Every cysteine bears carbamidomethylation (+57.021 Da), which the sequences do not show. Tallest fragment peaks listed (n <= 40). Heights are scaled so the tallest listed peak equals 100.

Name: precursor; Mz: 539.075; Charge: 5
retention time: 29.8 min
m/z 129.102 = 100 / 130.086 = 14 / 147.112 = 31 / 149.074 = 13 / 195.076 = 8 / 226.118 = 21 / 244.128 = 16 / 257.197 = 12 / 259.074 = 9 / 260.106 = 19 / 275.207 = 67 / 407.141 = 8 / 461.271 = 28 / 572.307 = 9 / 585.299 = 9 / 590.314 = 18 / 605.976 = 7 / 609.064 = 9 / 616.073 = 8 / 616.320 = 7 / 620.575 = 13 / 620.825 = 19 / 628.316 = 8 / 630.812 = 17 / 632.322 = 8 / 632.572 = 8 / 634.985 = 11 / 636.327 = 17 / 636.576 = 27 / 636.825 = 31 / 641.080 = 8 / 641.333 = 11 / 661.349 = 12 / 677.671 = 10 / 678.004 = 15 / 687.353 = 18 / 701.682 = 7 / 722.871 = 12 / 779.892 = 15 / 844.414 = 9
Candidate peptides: {"MQM[+15.9949]LKLDKENAIDRAEQAEADKK": "80%", "M[+15.9949]QMLKLDKENAIDRAEQAEADKK": "10%", "M[+15.9949]QMLKLDKENALDRAEQAEADKK": "10%"}
Peak assignments, assuming the first:
- y1-H2O+, 129.102
- y1-NH3+, 130.086
- y1+, 147.112
- internal-DK, 244.128
- y2-H2O+, 257.197
- b2+, 260.106
- y2+, 275.207
- b3+, 407.141
- y4+, 461.271
- y5-H2O+, 572.307
- y5+, 590.314
- y16+++, 605.976
- y11++, 630.812
- b16+++, 634.985
- y6+, 661.349
- b17+++, 677.671
- b17+++ isotope, 678.004
- y12++, 687.353
- y13++, 722.871
- y14++, 779.892
- y15++, 844.414

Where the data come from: Taxon: Homo sapiens. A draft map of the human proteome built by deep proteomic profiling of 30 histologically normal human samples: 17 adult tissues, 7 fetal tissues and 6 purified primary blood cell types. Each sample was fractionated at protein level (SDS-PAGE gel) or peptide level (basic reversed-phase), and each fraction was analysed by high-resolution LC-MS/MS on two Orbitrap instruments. Conditions of this sample: clinical group: histologically normal; time: fetal; material: heart; extract: basic reversed-phase peptide fractionation; method: basic reversed-phase fractionation, LTQ Orbitrap Elite; fraction: 15. The proteins had been digested by trypsin. The technique used to fragment the peptides was HCD.